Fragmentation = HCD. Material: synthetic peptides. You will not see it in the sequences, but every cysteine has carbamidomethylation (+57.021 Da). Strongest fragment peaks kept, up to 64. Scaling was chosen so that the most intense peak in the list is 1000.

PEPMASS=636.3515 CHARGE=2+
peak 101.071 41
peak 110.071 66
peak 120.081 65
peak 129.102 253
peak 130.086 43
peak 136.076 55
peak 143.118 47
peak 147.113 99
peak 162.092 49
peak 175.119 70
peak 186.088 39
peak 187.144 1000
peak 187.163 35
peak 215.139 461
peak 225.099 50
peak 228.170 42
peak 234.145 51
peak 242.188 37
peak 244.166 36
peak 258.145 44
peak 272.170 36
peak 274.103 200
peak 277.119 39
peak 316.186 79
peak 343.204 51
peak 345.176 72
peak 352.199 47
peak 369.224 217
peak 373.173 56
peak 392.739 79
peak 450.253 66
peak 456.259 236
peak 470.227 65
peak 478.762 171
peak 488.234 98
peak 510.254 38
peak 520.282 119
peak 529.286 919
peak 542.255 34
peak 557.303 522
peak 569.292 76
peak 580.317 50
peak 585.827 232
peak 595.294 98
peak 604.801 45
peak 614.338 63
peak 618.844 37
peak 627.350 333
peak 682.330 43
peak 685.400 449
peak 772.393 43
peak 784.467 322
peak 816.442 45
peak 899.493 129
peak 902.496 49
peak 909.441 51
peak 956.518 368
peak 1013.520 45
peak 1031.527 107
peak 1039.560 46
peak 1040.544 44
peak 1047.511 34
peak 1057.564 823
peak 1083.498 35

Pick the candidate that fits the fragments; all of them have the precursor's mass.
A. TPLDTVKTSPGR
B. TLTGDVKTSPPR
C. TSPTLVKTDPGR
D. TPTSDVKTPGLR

Best fit: B
Matching b and y ions: 3 for A, 20 for B, 3 for C and 2 for D.

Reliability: 0.99
Peaks accounted for: 175.119 [y1] | 187.144 [a2] | 215.139 [b2] | 228.170 [internal VK] | 272.170 [y2] | 274.103 [internal TGD] | 316.186 [b3] | 343.204 [y6^2] | 352.199 [y3-NH3] | 369.224 [y3] | 373.173 [internal TGDV] | 392.739 [y7^2] | 450.253 [y8^2] | 456.259 [y4] | 470.227 [b5-H2O] | 478.762 [y9^2] | 488.234 [b5] | 520.282 [y10-H2O^2] | 529.286 [y10^2] | 557.303 [y5] | 569.292 [b6-H2O] | 585.827 [y11^2] | 627.350 [precursor-H2O^2] | 685.400 [y6] | 784.467 [y7] | 816.442 [b8] | 899.493 [y8] | 956.518 [y9] | 1039.560 [y10-H2O] | 1040.544 [y10-NH3] | 1057.564 [y10]